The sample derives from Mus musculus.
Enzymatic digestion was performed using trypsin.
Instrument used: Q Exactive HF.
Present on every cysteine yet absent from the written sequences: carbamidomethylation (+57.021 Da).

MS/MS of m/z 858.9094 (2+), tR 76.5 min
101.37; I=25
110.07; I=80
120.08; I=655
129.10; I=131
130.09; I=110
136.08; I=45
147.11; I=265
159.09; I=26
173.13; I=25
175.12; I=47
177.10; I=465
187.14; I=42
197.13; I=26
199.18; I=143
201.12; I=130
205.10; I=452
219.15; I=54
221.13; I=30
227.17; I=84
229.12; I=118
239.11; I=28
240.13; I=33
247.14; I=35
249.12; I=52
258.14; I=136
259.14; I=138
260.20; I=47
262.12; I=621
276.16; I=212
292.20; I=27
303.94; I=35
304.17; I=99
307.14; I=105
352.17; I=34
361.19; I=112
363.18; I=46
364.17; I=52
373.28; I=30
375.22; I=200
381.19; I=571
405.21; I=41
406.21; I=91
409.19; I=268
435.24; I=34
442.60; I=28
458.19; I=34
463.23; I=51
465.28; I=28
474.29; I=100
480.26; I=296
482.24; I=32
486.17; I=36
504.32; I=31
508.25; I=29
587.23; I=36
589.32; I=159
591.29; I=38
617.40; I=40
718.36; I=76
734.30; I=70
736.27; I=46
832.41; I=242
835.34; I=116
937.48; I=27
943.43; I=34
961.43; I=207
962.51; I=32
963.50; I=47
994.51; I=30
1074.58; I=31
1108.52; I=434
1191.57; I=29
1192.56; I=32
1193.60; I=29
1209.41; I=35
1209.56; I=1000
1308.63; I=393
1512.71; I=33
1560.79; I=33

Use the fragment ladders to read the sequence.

Charge 2+ and m/z 858.9094 put the neutral mass of the precursor at 1715.804 Da.

y ladder as read from the C-terminus, with water plus a proton (19.018) as the base:
y1 147.11: +128.09 = K
y2 276.16: +129.05 = E
y3 375.22: +99.06 = V
y4 474.29: +99.07 = V
y5 589.32: +115.03 = D
y6 718.36: +129.04 = E
y7 832.41: +114.05 = N
y9 1108.52: +276.11 = a gap that could be E + F
y10 1209.56: +101.04 = T
y11 1308.63: +99.07 = V
y13 1512.71: +204.08 = a gap that could be F + G
Remaining mass between the last y ion and MH+: 204.10 = a gap that could be F + G

b-ion ladder, read starting at the N-terminus, from a single proton (1.007):
b2 205.10: +204.09 = a gap that could be F + G
b3 262.12: +57.02 = G
b4 409.19: +147.07 = F
b5 508.25: +99.06 = V

Reading, N- to C-terminus: <gap 204.09>GFVT<gap 276.11>NEDVVEK (unresolved stretches are given as masses).

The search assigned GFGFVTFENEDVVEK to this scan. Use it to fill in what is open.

Gap 204.09 -> GF (204.090)
Gap 276.11 -> FE (276.111)
Total: 1715.804 Da calculated, 1715.804 Da from the precursor.

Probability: 0.99
Peak assignments: 1209.56: y10+; 120.08: immonium F; 262.12: b3+; 381.19: a4+; 177.10: a2+; 205.10: b2+; 1108.52: y9+; 1308.63: y11+; 480.26: a5+; 409.19: b4+; 147.11: y1+; 832.41: y7+; 276.16: y2+; 375.22: y3+; 589.32: y5+; 258.14: y2-H2O+; 129.10: y1-H2O+; 201.12: VT internal; 229.12: VE internal; 130.09: y1-NH3+; 474.29: y4+; 304.17: GFV internal; 718.36: y6+; 219.15: FV-CO internal; 249.12: TF internal; 405.21: GFVT internal; 591.29: b6-H2O+; 247.14: FV internal; 943.43: y8-H2O+; 352.17: FGF internal; 458.19: NEDV internal; 1512.71: y13+; 221.13: TF-CO internal; 508.25: b5+; 173.13: VT-CO internal